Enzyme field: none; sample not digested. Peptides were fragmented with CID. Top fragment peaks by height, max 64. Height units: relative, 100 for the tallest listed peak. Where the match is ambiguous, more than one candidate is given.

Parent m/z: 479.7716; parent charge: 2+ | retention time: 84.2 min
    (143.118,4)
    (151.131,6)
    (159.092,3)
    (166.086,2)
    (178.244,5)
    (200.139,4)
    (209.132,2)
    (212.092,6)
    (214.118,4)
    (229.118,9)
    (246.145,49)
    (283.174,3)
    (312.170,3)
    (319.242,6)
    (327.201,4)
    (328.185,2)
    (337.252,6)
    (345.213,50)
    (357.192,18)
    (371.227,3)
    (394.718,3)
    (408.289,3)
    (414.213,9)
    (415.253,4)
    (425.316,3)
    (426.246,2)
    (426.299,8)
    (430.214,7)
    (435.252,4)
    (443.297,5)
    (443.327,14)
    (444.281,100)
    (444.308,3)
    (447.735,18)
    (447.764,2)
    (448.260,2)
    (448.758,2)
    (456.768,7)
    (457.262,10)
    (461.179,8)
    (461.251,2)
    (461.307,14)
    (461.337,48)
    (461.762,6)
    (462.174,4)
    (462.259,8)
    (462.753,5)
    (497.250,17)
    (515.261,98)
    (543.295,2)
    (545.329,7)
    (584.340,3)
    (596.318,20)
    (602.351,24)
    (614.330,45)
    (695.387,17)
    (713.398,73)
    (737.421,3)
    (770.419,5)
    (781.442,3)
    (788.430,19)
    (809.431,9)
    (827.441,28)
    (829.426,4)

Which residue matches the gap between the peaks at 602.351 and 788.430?
It works out to 186.079, which fits tryptophan (W) (residue mass 186.079).

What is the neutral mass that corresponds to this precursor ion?
With 1.00728 as the proton mass, (m/z − 1.00728) × 2 = 957.529 Da.

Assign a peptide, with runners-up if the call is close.
  GLWGTVVNI - near certain, 99%

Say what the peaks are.
143.118 -> a2; 159.092 -> immonium W; 214.118 -> internal VN; 229.118 -> y2-NH3; 246.145 -> y2; 327.201 -> y3-H2O; 328.185 -> y3-NH3; 345.213 -> y3; 357.192 -> b3; 414.213 -> b4; 444.281 -> y4; 497.250 -> b5-H2O; 515.261 -> b5; 545.329 -> y5; 584.340 -> y6-H2O; 596.318 -> b6-H2O; 602.351 -> y6; 614.330 -> b6; 695.387 -> b7-H2O; 713.398 -> b7; 770.419 -> y7-H2O; 788.430 -> y7; 809.431 -> b8-H2O; 827.441 -> b8

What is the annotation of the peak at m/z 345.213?
That's y3 at m/z 345.213, in other words the last 3 residues (VNI), charge 1+.

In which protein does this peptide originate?
Rotatin (RTTN, Q86VV8), residues 1413 to 1421.

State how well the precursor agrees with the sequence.
Computed m/z 479.7715, giving +0.3 ppm error.